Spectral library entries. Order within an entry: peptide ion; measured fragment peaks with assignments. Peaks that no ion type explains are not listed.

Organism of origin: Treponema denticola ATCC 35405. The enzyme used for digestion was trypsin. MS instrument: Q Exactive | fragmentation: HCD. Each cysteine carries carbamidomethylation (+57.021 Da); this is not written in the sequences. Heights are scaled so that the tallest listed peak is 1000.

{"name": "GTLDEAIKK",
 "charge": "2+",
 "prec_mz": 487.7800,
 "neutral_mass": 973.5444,
 "peaks": [[129.102, 1000, "y1-H2O"], [130.086, 188, "y1-NH3"], [131.082, 445, "a2"], [141.066, 118, "b2-H2O"], [147.113, 279, "y1"], [159.077, 285, "b2"], [187.144, 282, "int(TL-CO)"], [197.129, 39, "int(TL-H2O)"], [201.087, 106, "int(EA)"], [201.123, 99, "int(LD-CO)"], [215.139, 62, "int(TL)"], [217.082, 55, "int(DE-CO)"], [229.118, 210, "int(LD)"], [242.187, 141, "int(IK)"], [245.077, 279, "int(DE)"], [254.150, 148, "b3-H2O"], [257.198, 130, "y2-H2O"], [258.181, 50, "y2-NH3"], [275.208, 565, "y2"], [316.114, 672, "int(DEA)"], [358.162, 102, "int(LDE)"], [369.176, 37, "b4-H2O"], [388.292, 149, "y3"], [408.746, 37, "y7^2"], [429.198, 368, "int(LDEA)"], [459.329, 175, "y4"], [569.262, 55, "b6-H2O"], [570.361, 63, "y5-H2O"], [588.372, 246, "y5"], [685.391, 56, "y6-H2O"], [703.399, 620, "y6"], [816.483, 243, "y7"]]}
Confidence in the match: 99%